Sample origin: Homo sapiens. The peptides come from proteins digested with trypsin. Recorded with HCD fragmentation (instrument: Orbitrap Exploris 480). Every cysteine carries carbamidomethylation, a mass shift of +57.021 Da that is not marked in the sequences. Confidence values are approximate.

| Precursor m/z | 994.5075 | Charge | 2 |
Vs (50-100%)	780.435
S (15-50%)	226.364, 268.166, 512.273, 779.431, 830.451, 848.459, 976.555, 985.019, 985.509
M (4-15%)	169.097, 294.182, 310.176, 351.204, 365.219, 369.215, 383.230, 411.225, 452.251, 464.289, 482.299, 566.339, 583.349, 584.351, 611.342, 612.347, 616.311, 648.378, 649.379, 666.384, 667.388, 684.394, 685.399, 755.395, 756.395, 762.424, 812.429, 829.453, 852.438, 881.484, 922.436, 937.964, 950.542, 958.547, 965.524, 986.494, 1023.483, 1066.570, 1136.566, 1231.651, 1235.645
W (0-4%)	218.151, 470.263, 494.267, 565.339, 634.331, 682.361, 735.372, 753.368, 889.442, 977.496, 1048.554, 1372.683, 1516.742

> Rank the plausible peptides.
LPNFGSHVLTPAEMEAFK - 90%

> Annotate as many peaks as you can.
294.182 [y2], 365.219 [y3], 494.267 [y4], 922.436 [y8], 1023.483 [y9], 1136.566 [y10], 1235.645 [y11], 1372.683 [y12], 1516.742 [y14], 889.442 [y16^2+], 937.964 [y17^2+], 616.311 [b6], 753.368 [b7], 852.438 [b8], 965.524 [b9], 1066.570 [b10], 682.361 [b13^2+], 1048.554 [b10-18], 985.509 [precursor-18^2+], 383.230 [int(LTPA)]

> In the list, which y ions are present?
y2, y3, y4, y8, y9, y10, y11, y12, y14, y16 and y17.